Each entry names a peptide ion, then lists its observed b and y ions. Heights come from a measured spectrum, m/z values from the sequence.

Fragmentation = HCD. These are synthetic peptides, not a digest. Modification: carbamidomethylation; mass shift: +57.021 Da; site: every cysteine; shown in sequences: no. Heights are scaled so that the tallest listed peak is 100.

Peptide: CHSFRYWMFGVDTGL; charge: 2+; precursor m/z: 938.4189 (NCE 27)
290.171:14 <y3+>
298.097:44 <b2+>
584.744:16 <b8++>
686.789:92 <b10++>
708.356:12 <y7+>
736.324:55 <b11++>
793.837:100 <b12++>
844.361:40 <b13++>
872.872:33 <b14++>
1037.441:44 <b7+>
1168.482:60 <b8+>
1315.550:38 <b9+>
1372.571:16 <b10+>
1471.640:15 <b11+>

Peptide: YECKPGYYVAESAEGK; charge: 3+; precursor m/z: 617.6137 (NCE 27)
147.113:2 <y1+>
204.134:13 <y2+>
293.113:29 <b2+>
333.177:4 <y3+>
346.167:4 <y7++>
395.701:5 <y8++>
404.214:6 <y4+>
449.692:6 <b7++>
453.144:6 <b3+>
477.232:2 <y9++>
491.246:26 <y5+>
531.224:22 <b8++>
558.764:1 <y10++>
580.758:9 <b9++>
581.239:7 <b4+>
587.275:1 <y11++>
616.276:4 <b10++>
620.289:37 <y6+>
635.801:7 <y12++>
680.798:2 <b11++>
691.326:100 <y7+>
699.849:13 <y13++>
724.314:1 <b12++>
735.313:2 <b6+>
779.864:66 <y14++>
790.394:34 <y8+>
824.353:1 <b14++>
844.385:23 <y15++>
898.376:17 <b7+>
953.457:9 <y9+>
1061.440:27 <b8+>
1116.521:1 <y10+>
1160.508:6 <b9+>
1173.542:2 <y11+>
1231.545:1 <b10+>
1270.595:22 <y12+>

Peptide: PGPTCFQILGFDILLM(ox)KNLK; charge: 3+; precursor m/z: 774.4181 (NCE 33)
147.113:21 <y1+>
155.081:19 <b2+>
252.134:3 <b3+>
260.197:11 <y2+>
325.189:5 <y5++>
353.182:14 <b4+>
374.240:18 <y3+>
381.731:9 <y6++>
438.273:24 <y7++>
494.815:20 <y8++>
502.335:25 <y4+>
513.213:31 <b5+>
552.328:11 <y9++>
625.862:9 <y10++>
649.370:39 <y5+>
654.373:17 <y11++>
660.281:26 <b6+>
710.915:13 <y12++>
762.454:63 <y6+>
767.457:6 <y13++>
788.340:89 <b7+>
831.487:7 <y14++>
875.538:51 <y7+>
901.424:100 <b8+>
905.021:6 <y15++>
985.036:9 <y16++>
988.622:19 <y8+>
1014.508:32 <b9+>
1035.560:8 <y17++>
1071.529:25 <b10+>
1103.649:25 <y9+>
1112.597:8 <y19++>
1218.598:5 <b11+>
1250.718:9 <y10+>
1307.739:36 <y11+>
1333.625:41 <b12+>
1420.823:13 <y12+>
1446.709:7 <b13+>
1533.907:5 <y13+>